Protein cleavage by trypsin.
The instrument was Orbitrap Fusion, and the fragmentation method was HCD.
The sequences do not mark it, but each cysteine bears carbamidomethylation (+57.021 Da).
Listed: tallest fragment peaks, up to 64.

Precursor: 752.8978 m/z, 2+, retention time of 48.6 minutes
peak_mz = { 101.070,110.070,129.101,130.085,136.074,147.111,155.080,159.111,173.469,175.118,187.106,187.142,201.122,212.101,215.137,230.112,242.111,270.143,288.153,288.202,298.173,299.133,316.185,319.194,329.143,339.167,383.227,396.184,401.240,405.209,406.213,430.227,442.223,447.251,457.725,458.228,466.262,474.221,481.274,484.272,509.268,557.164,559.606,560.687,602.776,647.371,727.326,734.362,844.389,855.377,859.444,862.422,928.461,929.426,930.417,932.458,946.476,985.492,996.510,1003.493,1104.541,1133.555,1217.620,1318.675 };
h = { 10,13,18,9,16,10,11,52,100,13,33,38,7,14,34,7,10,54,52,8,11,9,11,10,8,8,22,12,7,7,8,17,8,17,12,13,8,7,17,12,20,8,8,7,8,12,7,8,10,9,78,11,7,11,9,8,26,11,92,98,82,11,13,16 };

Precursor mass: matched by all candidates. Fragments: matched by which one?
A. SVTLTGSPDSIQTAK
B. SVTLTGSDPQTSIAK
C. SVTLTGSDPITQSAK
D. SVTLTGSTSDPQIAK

Selected: A, SVTLTGSPDSIQTAK. In terms of matched b and y ions, the counts are 14 for A, 12 for B, 12 for C and 11 for D.

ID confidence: near certain, 99%
Assignments:
147.111	y1 +K
319.194	y3 +TA
447.251	y4 +Q
647.371	y6 +SI
859.444	y8 +PD
430.227	y8++
946.476	y9 +S
1003.493	y10 +G
1104.541	y11 +T
1217.620	y12 +L
1318.675	y13 +T
187.106	b2 +SV
288.153	b3 +T
401.240	b4 +L
129.101	y1-H2O
130.085	y1-NH3
201.122	y2-NH3
928.461	y9-H2O
985.492	y10-H2O
270.143	b3-H2O
383.227	b4-H2O
484.272	b5-H2O
159.111	a2
187.142	internal TL-CO
212.101	internal QT-H2O
215.137	internal TL
230.112	internal QT
242.111	internal GSP
298.173	internal TLT-H2O
316.185	internal TLT
101.070	Imm-Q